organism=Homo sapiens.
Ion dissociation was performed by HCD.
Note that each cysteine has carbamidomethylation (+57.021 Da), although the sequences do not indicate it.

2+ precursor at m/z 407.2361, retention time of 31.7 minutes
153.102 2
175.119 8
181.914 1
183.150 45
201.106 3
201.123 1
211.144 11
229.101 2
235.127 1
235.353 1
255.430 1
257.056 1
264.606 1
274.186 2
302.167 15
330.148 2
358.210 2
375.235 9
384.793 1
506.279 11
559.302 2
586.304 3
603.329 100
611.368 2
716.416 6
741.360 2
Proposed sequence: PLPMTVR
How sure: 0.99
Elemental formula: C36H64N10O9S
Calculated monoisotopic mass: 812.4578 Da
Explained intensity: 93%
Order taken from the database: none
Peaks accounted for:
y5: 603.329
a2: 183.150
y5^2: 302.167
b2: 211.144
y4: 506.279
y3: 375.235
y1: 175.119
y6: 716.416
y5-NH3: 586.304
int. PM-CO: 201.106
int. PMT: 330.148
int. PM: 229.101
y2: 274.186
y3-NH3: 358.210
int. TV: 201.123